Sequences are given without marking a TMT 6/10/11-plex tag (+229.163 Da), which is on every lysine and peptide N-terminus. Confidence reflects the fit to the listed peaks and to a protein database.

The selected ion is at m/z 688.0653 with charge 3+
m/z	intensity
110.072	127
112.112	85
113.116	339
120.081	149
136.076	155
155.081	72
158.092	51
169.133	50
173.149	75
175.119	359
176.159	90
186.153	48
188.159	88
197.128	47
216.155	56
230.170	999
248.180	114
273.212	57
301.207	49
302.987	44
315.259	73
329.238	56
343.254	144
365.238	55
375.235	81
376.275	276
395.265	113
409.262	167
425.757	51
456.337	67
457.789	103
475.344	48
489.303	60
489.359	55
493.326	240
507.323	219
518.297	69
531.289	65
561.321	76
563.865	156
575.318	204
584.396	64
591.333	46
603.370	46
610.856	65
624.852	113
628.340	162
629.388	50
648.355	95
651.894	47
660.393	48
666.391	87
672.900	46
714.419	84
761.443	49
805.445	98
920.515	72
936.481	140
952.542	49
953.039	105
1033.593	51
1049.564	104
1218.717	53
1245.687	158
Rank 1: TKEPVIMSTLETVR
Probability correct: 99%
Modifications: only the fixed ones | Molecular formula: C85[13C]8H162N20[15N]2O27S | Calculated mass: 2061.1910 Da | Backbone bonds with an ion: 8 of 13 | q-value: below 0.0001 | Protein's organism: Equus caballus
Peaks accounted for: 175.119 -> y1+; 375.235 -> y3+; 805.445 -> y7+; 936.481 -> y8+; 1049.564 -> y9+; 1245.687 -> y11+; 409.262 -> b3++; 457.789 -> b4++; 507.323 -> b5++; 563.865 -> b6++; 629.388 -> b7++; 672.900 -> b8++; 158.092 -> y1-NH3+; 714.419 -> b9-H2O++; 230.170 -> whole tag

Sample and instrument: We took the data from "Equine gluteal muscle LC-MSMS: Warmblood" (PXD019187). In terms of species, the sample is from Equus caballus. The study asks which molecular changes drive myofibrillar myopathy (MFM) in Warmblood horses. Gluteus medius biopsies from 5 MFM and 4 control Warmblood horses were profiled by TMT10 quantitative proteomics alongside a separate mRNA-seq dataset. Sample conditions: strain: Warmblood; material: gluteus medius muscle; mixed groups: myofibrillar myopathy and control horses in one TMT10 set; extract: RIPA buffer protein extract, tryptic peptides. The digesting enzyme was trypsin. The mass spectrometer was Q Exactive HF.